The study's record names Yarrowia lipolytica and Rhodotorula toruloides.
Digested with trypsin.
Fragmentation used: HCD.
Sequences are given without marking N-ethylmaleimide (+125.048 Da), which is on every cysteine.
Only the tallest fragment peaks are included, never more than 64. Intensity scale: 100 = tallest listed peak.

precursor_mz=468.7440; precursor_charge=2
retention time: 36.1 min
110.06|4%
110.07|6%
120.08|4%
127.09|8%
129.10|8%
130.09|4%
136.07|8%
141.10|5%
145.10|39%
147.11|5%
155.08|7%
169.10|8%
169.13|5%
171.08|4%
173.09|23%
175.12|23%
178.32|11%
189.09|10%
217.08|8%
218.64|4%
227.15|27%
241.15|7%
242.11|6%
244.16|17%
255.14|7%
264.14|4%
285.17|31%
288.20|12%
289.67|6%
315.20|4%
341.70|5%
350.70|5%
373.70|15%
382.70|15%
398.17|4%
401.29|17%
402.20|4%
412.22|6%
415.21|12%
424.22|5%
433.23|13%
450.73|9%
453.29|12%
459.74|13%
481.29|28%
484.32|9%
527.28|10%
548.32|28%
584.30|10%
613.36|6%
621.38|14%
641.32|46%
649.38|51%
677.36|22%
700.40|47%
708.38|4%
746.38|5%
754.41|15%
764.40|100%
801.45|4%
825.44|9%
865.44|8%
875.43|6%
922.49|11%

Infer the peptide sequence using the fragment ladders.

At charge 2+, a precursor m/z of 468.7440 gives a neutral mass of 935.473 Da.

y series | from C-terminus | start H2O + H+ (19.018):
y1 175.12: +156.10 = R
y2 288.20: +113.08 = L/I
y3 401.29: +113.09 = L/I
y4 548.32: +147.03 = M(+15.99)
y5 677.36: +129.04 = E
y6 764.40: +87.04 = S
y7 865.44: +101.04 = T
The gap from the last y ion to the whole peptide (MH+) is 71.04, which corresponds to A

ATSEM[Oxidation]LLR matches; calculated mass 935.475 Da. Note that the steps do not separate L from I.

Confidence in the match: very strong
Peak identities:
| m/z | ion |
|---|---|
| 175.12 | y1 |
| 288.20 | y2 |
| 401.29 | y3 |
| 548.32 | y4 |
| 677.36 | y5 |
| 764.40 | y6 |
| 382.70 | y6²⁺ |
| 865.44 | y7 |
| 433.23 | y7²⁺ |
| 173.09 | b2 |
| 484.32 | y4-CH4SO |
| 613.36 | y5-CH4SO |
| 700.40 | y6-CH4SO |
| 746.38 | y6-H2O |
| 350.70 | y6-CH4SO²⁺ |
| 373.70 | y6-H2O²⁺ |
| 424.22 | y7-H2O²⁺ |
| 155.08 | b2-H2O |
| 242.11 | b3-H2O |
| 145.10 | a2 |
| 459.74 | parent-H2O²⁺ |
Probable co-eluting peptide: RQPVPALGGPDAPK/3 at m/z 468.26, with y1 147.11, y2 244.16, b2 285.17, y3 315.20, b4 481.29, y5 527.28, y6 584.30, y7 641.32, b6 649.38, y8 754.41, y9 825.44, y10 922.49